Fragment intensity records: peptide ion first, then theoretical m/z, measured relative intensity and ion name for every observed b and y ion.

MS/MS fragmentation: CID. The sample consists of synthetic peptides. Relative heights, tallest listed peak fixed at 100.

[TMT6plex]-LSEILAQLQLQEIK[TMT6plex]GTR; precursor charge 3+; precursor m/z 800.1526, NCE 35
333.19 13 y3
343.25 22 b1
345.73 4 y4^2
402.27 30 y5^2
430.29 13 b2
466.79 4 y6^2
559.33 59 b3
587.36 15 y8^2
672.41 89 b4
690.45 22 y4
707.93 33 y10^2
771.96 26 y11^2
785.50 100 b5
803.53 17 y5
807.48 30 y12^2
856.53 54 b6
864.02 26 y13^2
920.56 30 y14^2
932.57 26 y6
984.59 74 b7
1028.60 61 y16^2
1033.63 39 b14^2
1060.63 43 y7
1062.15 20 b15^2
1097.68 26 b8
1112.67 43 b16^2
1173.72 39 y8
1225.74 17 b9
1301.77 24 y9
1338.82 11 b10
1414.86 15 y10
1466.88 2 b11
1542.92 9 y11
1595.92 9 b12
1613.95 9 y12
1709.00 2 b13
1727.04 4 y13

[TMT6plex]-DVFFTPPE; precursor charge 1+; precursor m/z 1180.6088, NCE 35
345.20 5 b1
444.27 13 b2
591.33 21 b3
738.40 36 b4
839.45 100 b5
936.50 2 b6

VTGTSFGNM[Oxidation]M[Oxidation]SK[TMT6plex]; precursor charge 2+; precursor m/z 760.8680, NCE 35
258.14 2 b3
359.19 7 b4
376.28 31 y1
446.22 7 b5
463.31 31 y2
464.73 11 y6^2
538.26 27 y7^2
581.78 27 y8^2
593.29 15 b6
610.34 36 y3
632.30 45 y9^2
650.31 5 b7
660.81 51 y10^2
711.33 69 y11^2
871.42 24 y5
911.39 9 b9
928.44 100 y6
1058.43 5 b10
1075.51 38 y7
1145.46 7 b11
1162.54 24 y8
1263.59 22 y9
1320.61 4 y10

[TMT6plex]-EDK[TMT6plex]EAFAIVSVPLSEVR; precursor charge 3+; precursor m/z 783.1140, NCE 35
274.19 7 y2
350.70 1 y6^2
359.21 2 b1
474.24 13 b2
480.77 13 b4^2
490.26 2 y4
516.29 13 b5^2
589.83 28 b6^2
603.35 2 y5
625.35 100 b7^2
681.89 76 b8^2
700.40 60 y6
731.42 56 b9^2
774.94 6 b10^2
799.47 9 y7
824.47 6 b11^2
886.50 43 y8
929.54 1 b13^2
937.55 26 y15^2
960.54 1 b4
985.57 40 y9
995.06 4 y16^2
1031.58 1 b5
1037.58 10 b15^2
1087.11 5 b16^2
1098.65 13 y10
1169.69 11 y11
1249.68 2 b7
1316.76 4 y12
1362.77 2 b8
1387.79 2 y13
1461.84 1 b9

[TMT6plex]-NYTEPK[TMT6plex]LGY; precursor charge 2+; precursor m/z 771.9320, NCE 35
344.21 21 b1
507.28 15 b2
596.34 37 b6^2
600.33 2 y8^2
608.32 22 b3
652.88 41 b7^2
681.40 76 b8^2
709.44 11 y4
737.37 72 b4
806.50 100 y5
834.42 2 b5
935.54 15 y6
1036.59 23 y7
1199.65 15 y8

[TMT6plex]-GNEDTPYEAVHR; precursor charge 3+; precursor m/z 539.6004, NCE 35
175.12 5 y1
401.23 2 b2
436.22 2 y7^2
486.75 1 y8^2
611.33 44 y5
645.30 68 b4
665.80 2 y11^2
721.84 10 b11^2
746.35 100 b5
774.39 25 y6
871.44 36 y7
972.49 1 y8
1006.47 3 b7
1135.51 1 b8
1206.55 1 b9
1305.62 1 b10

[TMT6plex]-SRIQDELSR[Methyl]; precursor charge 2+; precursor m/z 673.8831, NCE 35
276.17 1 y2
357.73 2 b4^2
389.25 13 y3
415.24 8 b5^2
473.30 5 b2
479.76 4 b6^2
515.79 2 y8^2
518.29 83 y4
536.30 3 b7^2
579.82 7 b8^2
586.39 3 b3
633.32 5 y5
714.45 4 b4
761.38 2 y6
829.47 100 b5
874.46 7 y7
958.52 12 b6
1071.60 2 b7
1158.63 8 b8